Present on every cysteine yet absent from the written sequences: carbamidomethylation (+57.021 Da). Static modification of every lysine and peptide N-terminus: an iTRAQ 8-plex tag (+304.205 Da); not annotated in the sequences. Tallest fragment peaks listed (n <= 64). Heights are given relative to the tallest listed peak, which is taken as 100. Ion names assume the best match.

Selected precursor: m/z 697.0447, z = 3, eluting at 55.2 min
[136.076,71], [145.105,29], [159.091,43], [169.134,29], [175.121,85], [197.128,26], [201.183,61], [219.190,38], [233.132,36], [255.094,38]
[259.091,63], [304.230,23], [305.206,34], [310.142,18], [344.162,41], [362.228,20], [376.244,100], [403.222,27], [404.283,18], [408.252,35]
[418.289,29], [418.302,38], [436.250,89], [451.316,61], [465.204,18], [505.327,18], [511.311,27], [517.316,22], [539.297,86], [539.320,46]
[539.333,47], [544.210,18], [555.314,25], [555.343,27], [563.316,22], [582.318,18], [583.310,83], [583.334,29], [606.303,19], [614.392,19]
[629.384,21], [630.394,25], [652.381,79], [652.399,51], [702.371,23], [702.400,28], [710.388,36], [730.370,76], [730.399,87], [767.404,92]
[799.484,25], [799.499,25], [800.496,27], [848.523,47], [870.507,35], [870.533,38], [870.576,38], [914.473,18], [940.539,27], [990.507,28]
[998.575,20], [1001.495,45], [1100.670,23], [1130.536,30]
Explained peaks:
ion	m/z
immonium Y	136.08
y1	175.12
a1	408.25
b1	436.25
a3	702.40
b3	730.40
y7	799.50
y8	870.53
b5	990.51
Sequence: MFFPYTQAGLLLVER - 0.90
Modifications: only the fixed ones; Theoretical neutral mass: 2088.1385 Da; Error: -12.5 ppm; Intensity explained: 19%; Cleavages seen: 6 of 14; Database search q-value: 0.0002
Probably co-isolated: AYLPVIESFGFSSTLR/3 at m/z 697.71, with y5 563.32, b3 652.40, y7 767.40, y8 914.47

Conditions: Species: Arachis hypogaea. Experimental condition: run type: fraction series; material: shell; extract: high-pH reversed-phase peptide fraction; itraq channels: mixed treatment conditions. Enzyme used for proteolysis: trypsin. Instrument for these spectra: TripleTOF 5600.